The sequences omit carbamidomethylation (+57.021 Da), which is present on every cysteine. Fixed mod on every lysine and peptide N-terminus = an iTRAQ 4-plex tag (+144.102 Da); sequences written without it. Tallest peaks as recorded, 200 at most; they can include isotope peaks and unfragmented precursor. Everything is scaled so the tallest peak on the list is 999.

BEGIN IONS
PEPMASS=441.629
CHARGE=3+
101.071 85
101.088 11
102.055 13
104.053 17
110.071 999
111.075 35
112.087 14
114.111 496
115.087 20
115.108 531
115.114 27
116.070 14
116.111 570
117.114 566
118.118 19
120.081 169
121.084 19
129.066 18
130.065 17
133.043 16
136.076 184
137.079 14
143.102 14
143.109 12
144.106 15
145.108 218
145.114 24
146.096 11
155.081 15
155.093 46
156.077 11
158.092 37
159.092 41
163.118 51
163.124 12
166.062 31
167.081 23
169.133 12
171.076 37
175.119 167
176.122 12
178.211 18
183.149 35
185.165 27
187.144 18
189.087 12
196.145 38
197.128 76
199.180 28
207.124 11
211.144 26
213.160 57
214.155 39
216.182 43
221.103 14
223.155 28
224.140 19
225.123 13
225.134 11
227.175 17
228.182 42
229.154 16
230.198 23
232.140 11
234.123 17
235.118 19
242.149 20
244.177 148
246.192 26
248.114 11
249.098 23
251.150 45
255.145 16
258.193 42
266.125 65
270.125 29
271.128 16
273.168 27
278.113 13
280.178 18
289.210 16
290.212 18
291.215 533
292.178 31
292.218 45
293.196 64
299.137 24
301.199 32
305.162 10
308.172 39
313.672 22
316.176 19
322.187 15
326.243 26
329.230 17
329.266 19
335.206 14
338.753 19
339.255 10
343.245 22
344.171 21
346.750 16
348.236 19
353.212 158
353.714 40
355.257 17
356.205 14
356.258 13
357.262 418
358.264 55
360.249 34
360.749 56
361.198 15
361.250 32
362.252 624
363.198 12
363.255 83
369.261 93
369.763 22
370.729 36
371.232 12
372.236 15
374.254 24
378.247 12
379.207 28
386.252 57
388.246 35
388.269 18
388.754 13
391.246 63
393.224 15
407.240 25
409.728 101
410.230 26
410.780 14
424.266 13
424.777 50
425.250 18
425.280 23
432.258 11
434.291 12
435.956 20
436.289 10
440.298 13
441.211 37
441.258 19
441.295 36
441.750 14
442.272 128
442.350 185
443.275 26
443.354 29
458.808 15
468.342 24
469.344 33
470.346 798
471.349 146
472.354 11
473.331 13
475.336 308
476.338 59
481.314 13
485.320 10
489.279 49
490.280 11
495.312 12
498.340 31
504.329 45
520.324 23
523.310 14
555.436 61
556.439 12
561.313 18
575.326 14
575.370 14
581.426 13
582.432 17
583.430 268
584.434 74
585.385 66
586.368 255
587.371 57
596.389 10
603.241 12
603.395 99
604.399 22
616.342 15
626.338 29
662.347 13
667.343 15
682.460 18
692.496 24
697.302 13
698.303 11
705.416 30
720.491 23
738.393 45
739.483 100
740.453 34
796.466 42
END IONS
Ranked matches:
* VLLLHQLAK 99%
Modifications: only the fixed ones
Molecular formula: C57[13C]6H111N15[15N]2O13
Monoisotopic mass: 1321.8689 Da
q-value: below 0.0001
Protein: Beta-1,3-glucosyltransferase (B3glct, Q8BHT6)
Species: Mus musculus
Observed mass: 1321.865 Da
Fragment matches: imm(Q) = 101.071, imm(H) = 110.071, imm(H)+i = 111.075, reporter ion = 114.111, reporter ion = 115.108, reporter ion = 115.114, reporter ion = 116.111, reporter ion = 117.114, reporter ion+i = 118.118, tag ion = 145.108, int LL-CO = 199.180, int QL-CO = 214.155, a1 = 216.182, int LH-CO = 223.155, int LL = 227.175, int QL = 242.149, b1 = 244.177, int LH = 251.150, int HQ = 266.125, y1 = 291.215, y1+i = 292.218, a2 = 329.266, b2 = 357.262, b2+i = 358.264, b5(2+) = 360.749, b5(2+)+i = 361.250, y2 = 362.252, y2+i = 363.255, y5(2+) = 370.729, y5(2+)+i = 371.232, int LHQ = 379.207, b6(2+) = 424.777, b6(2+)+i = 425.280, p-NH3(3+) = 435.956, p-NH3(3+)+i = 436.289, b3 = 470.346, b3+i = 471.349, b3+2i = 472.354, y3 = 475.336, y3+i = 476.338, a4 = 555.436, a4+i = 556.439, b4 = 583.430, b4+i = 584.434, y4-H2O = 585.385, y4-NH3 = 586.368, y4-NH3+i = 587.371, y4 = 603.395, y4+i = 604.399, a5 = 692.496, b5 = 720.491, y5 = 740.453

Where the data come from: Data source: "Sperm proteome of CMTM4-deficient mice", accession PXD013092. Taxonomy: Mus musculus. Sample conditions: material: sperm; itraq mix: Cmtm4 knockout and wild type. Digestion enzyme: trypsin. Spectra from Q Exactive.